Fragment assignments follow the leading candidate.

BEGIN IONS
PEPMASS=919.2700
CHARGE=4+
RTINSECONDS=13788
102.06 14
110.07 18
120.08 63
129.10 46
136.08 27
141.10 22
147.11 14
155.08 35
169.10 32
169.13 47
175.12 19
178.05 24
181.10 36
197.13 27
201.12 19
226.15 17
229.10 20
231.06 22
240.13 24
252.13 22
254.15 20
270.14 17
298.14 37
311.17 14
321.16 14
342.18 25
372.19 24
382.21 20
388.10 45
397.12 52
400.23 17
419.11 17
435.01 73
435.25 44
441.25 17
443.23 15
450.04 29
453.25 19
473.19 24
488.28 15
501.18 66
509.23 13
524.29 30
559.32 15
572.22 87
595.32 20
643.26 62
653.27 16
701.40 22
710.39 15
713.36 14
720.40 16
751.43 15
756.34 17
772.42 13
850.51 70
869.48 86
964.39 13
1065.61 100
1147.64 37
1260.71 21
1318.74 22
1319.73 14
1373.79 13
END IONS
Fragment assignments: 147.11 (y1 +K), 488.28 (y5), 559.32 (y6 +A), 701.40 (y8 +AA), 772.42 (y9 +A), 869.48 (y10 +P), 435.25 (y10++), 1065.61 (y12 +PV), 1318.74 (y15 +PGV), 751.43 (b8), 850.51 (b9 +V), 1147.64 (b12 +PAE), 1260.71 (b13 +I), 1373.79 (b14 +L), 129.10 (y1-H2O), 1319.73 (y28-NH3++), 240.13 (int(PAA)), 252.13 (int(PTA-H2O)), 254.15 (int(GPV)), 270.14 (int(PTA)), 298.14 (int(PAE)), 311.17 (int(PAAA)), 342.18 (int(PML)), 382.21 (int(PAAAA)), 441.25 (int(PMLV)), 453.25 (int(PAAAAA)), 102.06 (Imm-E)
Proposed peptide: LGPVSPSLVPAEILPTAPMLVTGNPGVPVPAAAAAAAQK at M+1 [probable]
Chemical formula: C167H278N42O48S | Calculated mass: 3672.0324 Da | Cleavages seen: 13 of 38 | Source protein: Muscleblind-like protein 1 (MBNL1, Q9NR56) | Location: 137-175 | Organism: Homo sapiens | Precursor neutral mass: 3673.051 Da (M+1 peak) | Stretches of unproven order: L1-L8, P10-E12, P15-N24, P25-V27, P28-V29, A35-Q38

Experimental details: Organism of origin: Homo sapiens. Recorded for this sample: material: peripheral blood mononuclear cells; treatment: inflammatory stimulation plus dexamethasone; extract: nuclear proteins; method: Q Exactive LC-MS/MS. The fragments were produced by HCD.